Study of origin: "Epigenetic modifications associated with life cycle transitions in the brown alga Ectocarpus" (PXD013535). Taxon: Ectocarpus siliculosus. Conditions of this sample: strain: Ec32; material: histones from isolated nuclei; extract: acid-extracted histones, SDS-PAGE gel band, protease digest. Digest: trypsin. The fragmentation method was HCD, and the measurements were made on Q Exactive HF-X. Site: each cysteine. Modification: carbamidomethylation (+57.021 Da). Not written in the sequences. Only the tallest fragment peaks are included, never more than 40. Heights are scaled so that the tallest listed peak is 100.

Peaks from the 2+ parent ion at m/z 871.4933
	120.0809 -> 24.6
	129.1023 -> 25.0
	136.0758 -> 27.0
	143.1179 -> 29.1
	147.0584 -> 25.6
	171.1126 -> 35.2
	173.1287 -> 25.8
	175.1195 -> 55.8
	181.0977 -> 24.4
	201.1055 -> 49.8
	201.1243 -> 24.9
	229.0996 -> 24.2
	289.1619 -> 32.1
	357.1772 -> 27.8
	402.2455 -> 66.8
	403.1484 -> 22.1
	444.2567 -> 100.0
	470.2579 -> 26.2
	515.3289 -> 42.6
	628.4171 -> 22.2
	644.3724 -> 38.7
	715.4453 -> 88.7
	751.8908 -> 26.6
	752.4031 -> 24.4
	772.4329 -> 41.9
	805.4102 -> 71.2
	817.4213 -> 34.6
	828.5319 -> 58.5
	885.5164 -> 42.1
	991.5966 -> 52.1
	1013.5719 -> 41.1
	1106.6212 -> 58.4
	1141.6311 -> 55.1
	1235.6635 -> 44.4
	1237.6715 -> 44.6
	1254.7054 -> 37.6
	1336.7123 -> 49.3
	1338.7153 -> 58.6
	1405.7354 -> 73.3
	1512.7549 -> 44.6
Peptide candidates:
* SISSLLQQLQSLPTAR	99%
Molecular formula: C75H132N22O25
Calculated mass: 1740.9734 Da
Mass error: -0.8 ppm
Matched intensity: 30%
Bonds covered: 9 of 15
Protein match: Uncharacterized protein (Esi_0185_0004, D7FP30)
Position in protein: 145-160
Protein's organism: Ectocarpus siliculosus
Measured neutral mass: 1740.972 Da
Stretches of unproven order: S1-I2, S3-L5, S11-L12, P13-A15
Ions assigned: 175.1195 (y1) | 444.2567 (y4) | 644.3724 (y6) | 772.4329 (y7) | 885.5164 (y8) | 1013.5719 (y9) | 1141.6311 (y10) | 1254.7054 (y11) | 201.1243 (b2) | 357.1772 (b4-H2O) | 470.2579 (b5-H2O) | 173.1287 (a2)
Likely interfering peptide: M[+15.9949]PCTEDYLSLILNR (2+, m/z 870.92): 289.1619 (y2) | 402.2455 (y3) | 515.3289 (y4) | 628.4171 (y5) | 715.4453 (y6) | 828.5319 (y7) | 991.5966 (y8) | 1106.6212 (y9) | 1235.6635 (y10) | 1336.7123 (y11)